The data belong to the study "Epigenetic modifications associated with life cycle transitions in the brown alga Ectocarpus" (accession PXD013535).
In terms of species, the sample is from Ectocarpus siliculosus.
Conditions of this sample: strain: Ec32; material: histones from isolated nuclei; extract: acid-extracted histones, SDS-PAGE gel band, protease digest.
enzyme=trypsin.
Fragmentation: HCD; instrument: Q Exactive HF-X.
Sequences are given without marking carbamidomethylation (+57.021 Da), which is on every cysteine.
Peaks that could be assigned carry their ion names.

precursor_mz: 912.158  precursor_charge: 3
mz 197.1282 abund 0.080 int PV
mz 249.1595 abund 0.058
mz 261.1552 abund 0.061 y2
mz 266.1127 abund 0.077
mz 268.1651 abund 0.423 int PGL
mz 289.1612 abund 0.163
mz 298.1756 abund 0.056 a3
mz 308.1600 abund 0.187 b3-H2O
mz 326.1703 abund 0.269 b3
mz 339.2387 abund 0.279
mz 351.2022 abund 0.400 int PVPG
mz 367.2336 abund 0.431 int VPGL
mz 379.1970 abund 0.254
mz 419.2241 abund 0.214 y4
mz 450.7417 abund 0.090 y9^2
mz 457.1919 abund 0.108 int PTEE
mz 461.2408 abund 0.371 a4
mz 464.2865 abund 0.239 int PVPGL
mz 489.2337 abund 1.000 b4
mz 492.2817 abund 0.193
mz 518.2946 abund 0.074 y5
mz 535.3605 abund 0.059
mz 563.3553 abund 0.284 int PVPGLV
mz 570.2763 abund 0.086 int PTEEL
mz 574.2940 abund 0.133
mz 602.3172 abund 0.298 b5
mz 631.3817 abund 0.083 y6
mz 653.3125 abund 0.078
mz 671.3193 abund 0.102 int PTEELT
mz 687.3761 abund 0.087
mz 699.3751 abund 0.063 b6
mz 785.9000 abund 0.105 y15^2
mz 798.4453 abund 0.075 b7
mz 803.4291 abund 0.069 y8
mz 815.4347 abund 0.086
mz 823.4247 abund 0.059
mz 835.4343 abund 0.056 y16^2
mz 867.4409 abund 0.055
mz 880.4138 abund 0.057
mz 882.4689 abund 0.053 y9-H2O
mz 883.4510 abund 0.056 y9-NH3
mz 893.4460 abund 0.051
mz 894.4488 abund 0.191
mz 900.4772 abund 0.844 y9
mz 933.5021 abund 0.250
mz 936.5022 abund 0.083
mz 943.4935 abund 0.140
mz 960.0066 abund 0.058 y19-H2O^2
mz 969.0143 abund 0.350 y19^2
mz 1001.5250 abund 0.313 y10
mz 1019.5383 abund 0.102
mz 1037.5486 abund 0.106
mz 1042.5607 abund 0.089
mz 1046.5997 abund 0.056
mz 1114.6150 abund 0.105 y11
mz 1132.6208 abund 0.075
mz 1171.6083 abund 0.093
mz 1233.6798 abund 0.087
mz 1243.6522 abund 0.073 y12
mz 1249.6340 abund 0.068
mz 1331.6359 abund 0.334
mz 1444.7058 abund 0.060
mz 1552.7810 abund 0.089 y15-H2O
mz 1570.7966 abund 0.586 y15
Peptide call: [-17.0265]-QTIYLPVPGLVPTEELTPGDLVGTNK 99%
Chemical formula: C125H200N28O40
Monoisotopic mass: 2733.4477 Da
Bond coverage: 16 of 25
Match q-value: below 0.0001
Protein: AAA+ ATPase domain-containing protein (Esi_0058_0015, D7G4Q9)
Residues: 137-162
Taxon: Ectocarpus siliculosus